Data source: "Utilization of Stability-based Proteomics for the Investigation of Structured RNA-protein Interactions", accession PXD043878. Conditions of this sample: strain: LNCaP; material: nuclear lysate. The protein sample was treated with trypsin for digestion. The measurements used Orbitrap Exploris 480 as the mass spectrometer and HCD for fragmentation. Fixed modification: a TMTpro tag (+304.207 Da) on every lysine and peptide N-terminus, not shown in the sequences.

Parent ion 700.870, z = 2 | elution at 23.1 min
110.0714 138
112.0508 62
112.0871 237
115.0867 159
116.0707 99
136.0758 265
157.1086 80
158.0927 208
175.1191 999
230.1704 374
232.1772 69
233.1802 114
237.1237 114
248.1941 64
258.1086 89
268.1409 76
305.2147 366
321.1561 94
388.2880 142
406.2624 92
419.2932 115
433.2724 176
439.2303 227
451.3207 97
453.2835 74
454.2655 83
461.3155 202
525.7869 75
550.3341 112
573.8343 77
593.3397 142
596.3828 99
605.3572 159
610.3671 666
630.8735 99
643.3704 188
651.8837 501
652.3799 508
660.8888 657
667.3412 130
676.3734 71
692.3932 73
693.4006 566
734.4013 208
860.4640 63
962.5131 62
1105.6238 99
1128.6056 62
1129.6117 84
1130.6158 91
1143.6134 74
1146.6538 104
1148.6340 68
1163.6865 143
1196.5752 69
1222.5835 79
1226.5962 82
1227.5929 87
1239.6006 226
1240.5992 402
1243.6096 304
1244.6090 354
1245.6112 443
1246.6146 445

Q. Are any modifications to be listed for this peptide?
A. Modifications to report: none.

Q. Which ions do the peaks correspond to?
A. [(175.1191, "y1 +R"), (439.2303, "y3 +TY"), (667.3412, "y5 +VE"), (406.2624, "b1 +T"), (605.3572, "b3 +AQ"), (734.4013, "b4 +E"), (962.5131, "b6 +VE"), (157.1086, "y1-H2O"), (158.0927, "y1-NH3"), (321.1561, "y2-NH3"), (112.0871, "R-NH3 immonium"), (136.0758, "Y immonium"), (305.2147, "intact tag")]

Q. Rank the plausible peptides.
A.
* TAQEVETYR: 0.99

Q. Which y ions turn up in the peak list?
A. y1, y3 and y5.